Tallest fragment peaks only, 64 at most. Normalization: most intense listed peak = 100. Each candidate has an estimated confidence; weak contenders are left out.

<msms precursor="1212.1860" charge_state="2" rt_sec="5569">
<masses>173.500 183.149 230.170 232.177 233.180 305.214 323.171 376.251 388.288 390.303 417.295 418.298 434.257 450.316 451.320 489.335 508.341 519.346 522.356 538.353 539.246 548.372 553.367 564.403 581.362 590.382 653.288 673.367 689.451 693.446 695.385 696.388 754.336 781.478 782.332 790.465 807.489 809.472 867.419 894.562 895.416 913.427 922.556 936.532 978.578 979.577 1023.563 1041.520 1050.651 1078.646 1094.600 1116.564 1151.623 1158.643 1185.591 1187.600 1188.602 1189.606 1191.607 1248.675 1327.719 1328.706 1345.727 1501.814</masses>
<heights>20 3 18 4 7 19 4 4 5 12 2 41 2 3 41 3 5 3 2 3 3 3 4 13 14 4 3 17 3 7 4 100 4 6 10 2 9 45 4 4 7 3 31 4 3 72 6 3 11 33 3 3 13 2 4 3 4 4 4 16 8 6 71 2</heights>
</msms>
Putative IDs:
1) [TMTpro]-LYDILGVPPGASENELK[TMTpro] (0.99)
Theoretical neutral mass: 2422.3605 Da; Intensity explained: 80%; From protein: DnaJ homolog subfamily A member 2 (Dnaja2, O35824); Species: Rattus norvegicus; Measured neutral mass: 2422.357 Da; Order not shown by the fragments: none
Assigned peaks: 305.214 is whole tag, 323.171 is PPGA internal, 390.303 is a1, 418.298 is b1, 451.320 is y1, 539.246 is PPGASE internal, 553.367 is a2, 564.403 is y2, 581.362 is b2, 673.367 is y10^2, 693.446 is y3, 696.388 is b3, 781.478 is a4, 790.465 is y4-NH3, 807.489 is y4, 809.472 is b4, 894.562 is a5, 922.556 is b5, 936.532 is y5, 979.577 is b6, 1023.563 is y6, 1050.651 is a7, 1078.646 is b7, 1094.600 is y7, 1151.623 is y8, 1248.675 is y9, 1327.719 is y10-H2O, 1328.706 is y10-NH3, 1345.727 is y10, 1501.814 is y12

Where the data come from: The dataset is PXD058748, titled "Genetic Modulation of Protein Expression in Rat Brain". The sample was taken from Rattus norvegicus. Experimental condition: material: whole brain. The proteins underwent trypsin digestion. The measurements used Orbitrap Fusion as the mass spectrometer and HCD for fragmentation.